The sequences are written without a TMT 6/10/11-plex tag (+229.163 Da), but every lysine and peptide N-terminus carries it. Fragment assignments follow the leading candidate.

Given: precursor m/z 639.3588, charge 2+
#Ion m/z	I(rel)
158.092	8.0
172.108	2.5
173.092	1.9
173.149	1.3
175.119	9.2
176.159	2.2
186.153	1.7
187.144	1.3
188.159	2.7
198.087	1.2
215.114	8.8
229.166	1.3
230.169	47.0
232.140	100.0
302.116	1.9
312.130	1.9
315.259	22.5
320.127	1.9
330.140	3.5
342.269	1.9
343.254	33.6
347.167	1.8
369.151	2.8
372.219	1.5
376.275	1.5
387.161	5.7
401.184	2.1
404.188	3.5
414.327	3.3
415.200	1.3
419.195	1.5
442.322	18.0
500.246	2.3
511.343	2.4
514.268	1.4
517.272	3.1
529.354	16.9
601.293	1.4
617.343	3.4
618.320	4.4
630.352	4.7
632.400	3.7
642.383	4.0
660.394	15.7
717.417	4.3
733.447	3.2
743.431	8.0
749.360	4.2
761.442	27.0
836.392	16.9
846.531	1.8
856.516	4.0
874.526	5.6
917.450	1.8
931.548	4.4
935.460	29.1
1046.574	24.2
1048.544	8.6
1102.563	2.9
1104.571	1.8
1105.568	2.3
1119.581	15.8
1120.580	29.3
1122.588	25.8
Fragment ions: y1 +R = 175.119 | y2 +G = 232.140 | y3 +D = 347.167 | y4 +G = 404.188 | y5 +I = 517.272 | y6 +T = 618.320 | y7 +M = 749.360 | y8 +S = 836.392 | y9 +V = 935.460 | b1 +I = 343.254 | b2 +V = 442.322 | b3 +S = 529.354 | b4 +M = 660.394 | b5 +T = 761.442 | b6 +I = 874.526 | b7 +G = 931.548 | b8 +D = 1046.574 | y1-NH3 = 158.092 | y2-NH3 = 215.114 | y3-NH3 = 330.140 | y4-NH3 = 387.161 | y5-NH3 = 500.246 | y6-NH3 = 601.293 | y9-H2O = 917.450 | b3-H2O = 511.343 | b4-H2O = 642.383 | b5-H2O = 743.431 | b6-H2O = 856.516 | a1 = 315.259 | a2 = 414.327 | a4 = 632.400 | a5 = 733.447 | a6 = 846.531 | p-H2O++ = 630.352 | SMT-H2O internal = 302.116 | SMT internal = 320.127 | VSMT internal = 419.195 | cleaved tag = 230.169
Call: IVSMTIGDGR [firm]
Chemical formula: C51[13C]4H97N14[15N]O17S | Error: +1.4 ppm | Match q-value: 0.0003 | Species: Drosophila melanogaster | Observed mass: 1276.703 Da | Order not shown by the fragments: none

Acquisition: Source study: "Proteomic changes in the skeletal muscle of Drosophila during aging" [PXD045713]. The material is from Drosophila melanogaster. The digest was prepared with trypsin. Instrument: Orbitrap Fusion; fragmentation: HCD.